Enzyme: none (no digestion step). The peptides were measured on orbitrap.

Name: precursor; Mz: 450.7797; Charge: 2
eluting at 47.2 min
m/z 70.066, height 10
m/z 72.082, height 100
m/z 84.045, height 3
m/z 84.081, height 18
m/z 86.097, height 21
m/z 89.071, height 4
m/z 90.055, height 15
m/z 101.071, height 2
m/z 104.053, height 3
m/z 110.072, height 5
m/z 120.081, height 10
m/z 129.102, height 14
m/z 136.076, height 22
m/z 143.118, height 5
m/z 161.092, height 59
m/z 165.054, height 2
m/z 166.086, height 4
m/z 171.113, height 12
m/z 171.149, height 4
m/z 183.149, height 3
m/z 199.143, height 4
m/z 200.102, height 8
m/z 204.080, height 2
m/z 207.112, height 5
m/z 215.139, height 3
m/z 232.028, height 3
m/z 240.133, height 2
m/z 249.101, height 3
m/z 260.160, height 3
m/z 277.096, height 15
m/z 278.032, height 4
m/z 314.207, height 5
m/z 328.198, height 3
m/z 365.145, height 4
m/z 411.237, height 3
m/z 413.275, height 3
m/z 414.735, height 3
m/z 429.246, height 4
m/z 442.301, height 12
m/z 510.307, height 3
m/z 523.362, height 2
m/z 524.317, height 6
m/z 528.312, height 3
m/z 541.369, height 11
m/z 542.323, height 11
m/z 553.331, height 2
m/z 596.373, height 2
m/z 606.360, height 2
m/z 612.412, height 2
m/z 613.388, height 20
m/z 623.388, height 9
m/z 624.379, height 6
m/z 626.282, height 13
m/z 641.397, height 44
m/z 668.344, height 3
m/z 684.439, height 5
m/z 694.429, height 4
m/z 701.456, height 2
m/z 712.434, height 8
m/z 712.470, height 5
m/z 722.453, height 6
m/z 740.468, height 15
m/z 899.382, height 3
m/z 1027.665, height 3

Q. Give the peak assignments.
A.
  90.055 y1 +A
  161.092 y2 +A
  260.160 y3 +V
  701.456 y7
  200.102 b2 +AQ
  328.198 b3 +K
  429.246 b4 +T
  542.323 b5 +I
  641.397 b6 +V
  740.468 b7 +V
  411.237 b4-H2O
  524.317 b5-H2O
  623.388 b6-H2O
  722.453 b7-H2O
  712.470 a7
  143.118 int. VA-CO
  171.113 int. VA
  171.149 int. VV-CO
  199.143 int. VV
  215.139 int. TI
  314.207 int. TIV
  413.275 int. TIVV
  442.301 int. KTIV
  72.082 immonium V
  84.045 immonium Q-NH3
  84.081 immonium K-NH3
  86.097 immonium L/I
  101.071 immonium Q

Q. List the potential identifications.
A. {"AQKTIVVAA": "very strong, 99%"}

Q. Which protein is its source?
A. FERM, ARHGEF and pleckstrin domain-containing protein 2 (FARP2, O94887), residues 826 to 834.

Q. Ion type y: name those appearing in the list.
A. y1, y2, y3 and y7.

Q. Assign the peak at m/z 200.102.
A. At m/z 200.102 the ion is b2, which denotes the first 2 residues (AQ), charge 1+.

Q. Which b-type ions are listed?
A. b2, b3, b4, b5, b6 and b7.